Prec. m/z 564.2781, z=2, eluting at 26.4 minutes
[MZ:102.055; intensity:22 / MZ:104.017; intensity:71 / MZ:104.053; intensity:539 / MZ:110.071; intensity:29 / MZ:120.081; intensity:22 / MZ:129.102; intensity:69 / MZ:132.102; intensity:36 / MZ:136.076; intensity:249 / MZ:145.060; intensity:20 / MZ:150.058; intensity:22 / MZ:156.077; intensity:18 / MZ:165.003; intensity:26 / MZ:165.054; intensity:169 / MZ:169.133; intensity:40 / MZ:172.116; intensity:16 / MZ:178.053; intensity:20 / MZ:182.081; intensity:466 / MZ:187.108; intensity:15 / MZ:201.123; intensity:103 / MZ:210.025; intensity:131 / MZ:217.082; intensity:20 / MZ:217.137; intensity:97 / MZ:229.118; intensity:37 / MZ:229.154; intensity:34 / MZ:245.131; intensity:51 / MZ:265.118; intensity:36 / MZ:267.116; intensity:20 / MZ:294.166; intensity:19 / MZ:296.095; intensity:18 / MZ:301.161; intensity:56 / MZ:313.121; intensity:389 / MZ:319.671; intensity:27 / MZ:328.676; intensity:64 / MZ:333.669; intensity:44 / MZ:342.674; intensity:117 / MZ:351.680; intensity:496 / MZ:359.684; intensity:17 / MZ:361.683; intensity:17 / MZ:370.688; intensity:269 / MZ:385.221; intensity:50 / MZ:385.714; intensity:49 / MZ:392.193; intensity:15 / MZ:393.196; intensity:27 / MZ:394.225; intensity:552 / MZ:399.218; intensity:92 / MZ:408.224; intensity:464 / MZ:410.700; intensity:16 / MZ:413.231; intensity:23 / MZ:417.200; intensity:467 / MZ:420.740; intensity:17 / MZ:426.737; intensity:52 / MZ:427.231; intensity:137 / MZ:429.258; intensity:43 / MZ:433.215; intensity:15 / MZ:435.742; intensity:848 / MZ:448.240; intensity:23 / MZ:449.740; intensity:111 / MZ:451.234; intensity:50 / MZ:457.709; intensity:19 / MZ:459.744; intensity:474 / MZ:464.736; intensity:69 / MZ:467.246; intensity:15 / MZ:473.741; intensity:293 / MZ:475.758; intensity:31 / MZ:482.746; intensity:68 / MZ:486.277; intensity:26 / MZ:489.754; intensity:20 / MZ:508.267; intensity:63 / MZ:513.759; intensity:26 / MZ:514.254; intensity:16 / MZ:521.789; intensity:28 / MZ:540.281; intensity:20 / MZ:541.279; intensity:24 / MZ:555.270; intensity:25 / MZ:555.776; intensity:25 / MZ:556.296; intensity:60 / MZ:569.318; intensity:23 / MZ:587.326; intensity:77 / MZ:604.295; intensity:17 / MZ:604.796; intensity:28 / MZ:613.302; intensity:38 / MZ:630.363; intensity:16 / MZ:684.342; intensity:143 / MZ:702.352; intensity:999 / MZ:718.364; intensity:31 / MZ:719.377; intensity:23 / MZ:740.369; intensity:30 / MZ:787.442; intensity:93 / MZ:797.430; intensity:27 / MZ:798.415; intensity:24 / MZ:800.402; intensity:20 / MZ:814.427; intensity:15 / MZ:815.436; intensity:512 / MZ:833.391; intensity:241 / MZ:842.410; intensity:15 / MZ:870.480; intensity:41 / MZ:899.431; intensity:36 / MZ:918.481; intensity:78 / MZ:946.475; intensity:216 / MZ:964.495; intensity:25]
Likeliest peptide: SGRKGTDIMY, 0.99
Theoretical neutral mass: 1126.5441 Da
Source protein: ADP/ATP translocase 2 (SLC25A5, P05141)
Residues: 242-251
Residues whose order the peaks leave open: S1-G2
Ion assignments: y1 182.081, y2 313.121, b2 145.060, b3 301.161, b4 429.258, b5 486.277, b6 587.326, b6^2 294.166, b7 702.352, b7^2 351.680, b8 815.436, b8^2 408.224, b9 946.475, b9^2 473.741, b6-H2O 569.318, b7-H2O 684.342, b7-H2O^2 342.674, b8-H2O 797.430, b8-NH3 798.415, b8-H2O^2 399.218, b9-H2O^2 464.736, a8 787.442, a9 918.481, prec-H2O^2 555.270, DI-CO internal 201.123, TD internal 217.082, IM-CO internal 217.137, DI internal 229.118, IM internal 245.131, imm(M) 104.053, imm(Y) 136.076, prec-H2O^2 M+1 555.776

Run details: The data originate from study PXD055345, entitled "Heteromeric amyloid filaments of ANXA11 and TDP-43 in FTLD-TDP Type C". organism=Homo sapiens. Recorded for this sample: material: prefrontal cortex, sarkosyl-insoluble filament extract; clinical group: FTLD-TDP type C; extract: sarkosyl-insoluble, chymotrypsin digest; fraction: 1. Proteolysis was carried out with chymotrypsin. The instrument in this experiment was Q Exactive Plus; ions were fragmented by HCD.